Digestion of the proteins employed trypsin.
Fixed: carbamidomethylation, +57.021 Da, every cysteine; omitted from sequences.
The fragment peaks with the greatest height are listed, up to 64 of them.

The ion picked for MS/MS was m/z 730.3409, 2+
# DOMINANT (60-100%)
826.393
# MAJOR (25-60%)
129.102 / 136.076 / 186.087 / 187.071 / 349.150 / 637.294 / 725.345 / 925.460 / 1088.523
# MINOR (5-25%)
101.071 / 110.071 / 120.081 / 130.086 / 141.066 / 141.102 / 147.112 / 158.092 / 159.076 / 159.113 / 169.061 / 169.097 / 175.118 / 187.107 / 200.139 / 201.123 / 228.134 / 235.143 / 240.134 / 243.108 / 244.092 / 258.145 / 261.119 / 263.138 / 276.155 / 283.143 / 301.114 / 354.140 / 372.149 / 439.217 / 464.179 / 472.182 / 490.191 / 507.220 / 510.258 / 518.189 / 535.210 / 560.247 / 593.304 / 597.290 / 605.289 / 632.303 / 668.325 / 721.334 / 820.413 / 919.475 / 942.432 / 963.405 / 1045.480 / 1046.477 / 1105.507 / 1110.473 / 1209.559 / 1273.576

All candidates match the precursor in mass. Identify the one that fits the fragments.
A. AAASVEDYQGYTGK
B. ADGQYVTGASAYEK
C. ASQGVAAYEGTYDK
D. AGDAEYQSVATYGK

B, that is, ADGQYVTGASAYEK.

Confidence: almost certain
Annotation: [(826.393, "y8"), (925.460, "y9"), (136.076, "imm(Y)"), (1088.523, "y10"), (186.087, "int(GQ)"), (129.102, "y1-H2O"), (725.345, "y7"), (349.150, "int(GQY)"), (187.071, "b2"), (147.112, "y1"), (158.092, "int(GQ-CO)"), (354.140, "b4-H2O"), (372.149, "b4"), (597.290, "y5"), (439.217, "y3"), (301.114, "int(DGQ)"), (535.210, "b5"), (130.086, "y1-NH3"), (668.325, "y6"), (510.258, "y4"), (507.220, "a5"), (276.155, "y2"), (101.071, "imm(Q)"), (159.076, "a2"), (235.143, "int(YV-CO)"), (244.092, "b3"), (721.334, "parent-H2O(2+)"), (258.145, "y2-H2O"), (169.061, "b2-H2O"), (263.138, "int(YV)"), (518.189, "b5-NH3"), (201.123, "int(VT)"), (464.179, "int(DGQY)")]